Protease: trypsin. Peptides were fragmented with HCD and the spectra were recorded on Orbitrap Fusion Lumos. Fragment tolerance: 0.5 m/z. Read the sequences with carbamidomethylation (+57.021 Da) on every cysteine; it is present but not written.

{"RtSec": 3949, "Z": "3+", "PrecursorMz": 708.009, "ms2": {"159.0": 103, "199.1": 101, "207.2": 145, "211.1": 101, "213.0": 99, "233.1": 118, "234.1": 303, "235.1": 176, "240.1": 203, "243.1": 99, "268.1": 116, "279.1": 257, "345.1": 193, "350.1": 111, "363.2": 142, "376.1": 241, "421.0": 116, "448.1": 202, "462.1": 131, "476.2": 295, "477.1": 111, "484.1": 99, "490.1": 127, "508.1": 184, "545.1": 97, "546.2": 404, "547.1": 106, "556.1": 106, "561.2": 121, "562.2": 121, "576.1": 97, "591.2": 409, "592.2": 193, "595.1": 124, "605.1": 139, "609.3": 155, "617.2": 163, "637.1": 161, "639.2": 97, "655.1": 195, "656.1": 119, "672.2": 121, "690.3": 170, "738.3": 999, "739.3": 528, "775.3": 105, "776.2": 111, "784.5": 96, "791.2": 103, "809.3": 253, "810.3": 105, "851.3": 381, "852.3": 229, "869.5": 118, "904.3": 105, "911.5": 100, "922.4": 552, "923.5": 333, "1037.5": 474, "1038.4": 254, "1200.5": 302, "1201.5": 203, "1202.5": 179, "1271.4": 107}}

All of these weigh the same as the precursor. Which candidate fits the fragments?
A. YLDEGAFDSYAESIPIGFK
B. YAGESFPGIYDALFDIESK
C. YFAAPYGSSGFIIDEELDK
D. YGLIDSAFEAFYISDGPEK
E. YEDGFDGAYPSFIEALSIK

B = YAGESFPGIYDALFDIESK. b and y ions matched: 4 for A, 16 for B, 1 for C, 2 for D and 2 for E.

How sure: high
Assigned peaks: {"y6": 738.3, "y8": 922.4, "y6 M+1": 739.3, "y9": 1037.5, "y5": 591.2, "y7 or y15++": 851.3, "y8 M+1": 923.5, "y2": 234.1, "y10 or b11": 1200.5, "y4": 476.2, "y9 M+1": 1038.4, "b8": 809.3, "b6": 655.1, "y5 M+1": 592.2, "y3-H2O": 345.1, "b5": 508.1, "b6-H2O": 637.1, "y3": 363.2, "b9++ or y8++": 462.1, "b5-H2O": 490.1, "b4": 421.0, "y4 M+1": 477.1, "b12": 1271.4, "b8 M+1": 810.3, "b8-H2O": 791.2}